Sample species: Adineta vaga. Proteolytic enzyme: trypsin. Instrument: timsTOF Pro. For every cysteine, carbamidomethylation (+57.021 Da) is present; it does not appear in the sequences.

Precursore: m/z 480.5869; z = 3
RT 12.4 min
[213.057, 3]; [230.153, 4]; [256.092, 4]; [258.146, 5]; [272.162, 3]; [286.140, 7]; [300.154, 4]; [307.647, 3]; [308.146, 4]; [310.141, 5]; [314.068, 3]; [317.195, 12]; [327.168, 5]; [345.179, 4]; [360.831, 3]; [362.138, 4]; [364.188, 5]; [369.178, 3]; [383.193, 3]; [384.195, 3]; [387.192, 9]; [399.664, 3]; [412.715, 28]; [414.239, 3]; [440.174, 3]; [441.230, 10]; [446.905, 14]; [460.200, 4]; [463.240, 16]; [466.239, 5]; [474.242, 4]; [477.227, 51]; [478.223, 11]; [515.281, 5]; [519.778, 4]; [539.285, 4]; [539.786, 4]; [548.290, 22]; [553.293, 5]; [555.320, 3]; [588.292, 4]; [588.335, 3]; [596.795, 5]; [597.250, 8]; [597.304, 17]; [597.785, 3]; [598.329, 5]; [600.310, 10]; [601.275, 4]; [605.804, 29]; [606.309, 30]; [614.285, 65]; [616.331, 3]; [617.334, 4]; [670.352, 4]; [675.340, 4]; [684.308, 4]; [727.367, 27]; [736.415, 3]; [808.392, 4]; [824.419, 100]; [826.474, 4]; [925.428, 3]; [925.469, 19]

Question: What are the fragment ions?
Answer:
* 317.195 = y3
* 477.227 = y4
* 614.285 = y5
* 307.647 = y5 2+
* 727.367 = y6
* 364.188 = y6 2+
* 824.419 = y7
* 412.715 = y7 2+
* 925.469 = y8
* 463.240 = y8 2+
* 519.778 = y9 2+
* 548.290 = y10 2+
* 605.804 = y11 2+
* 446.905 = y12 3+
* 230.153 = b2
* 345.179 = b3
* 515.281 = b5
* 258.146 = b5 2+
* 616.331 = b6
* 826.474 = b8
* 460.200 = y4-NH3
* 597.250 = y5-NH3
* 539.285 = y10-H2O 2+
* 539.786 = y10-NH3 2+
* 596.795 = y11-H2O 2+
* 327.168 = b3-H2O
* 384.195 = b4-H2O
* 598.329 = b6-H2O
* 300.154 = b6-NH3 2+
* 588.335 = a6
* 272.162 = internal GLT
* 286.140 = internal DGL
* 387.192 = internal DGLT
* 414.239 = internal KDGL
* 440.174 = internal HCAA
* 606.309 = y11 2+ isotope

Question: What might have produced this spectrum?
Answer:
1. TKDGLTPLHCAAR: 0.99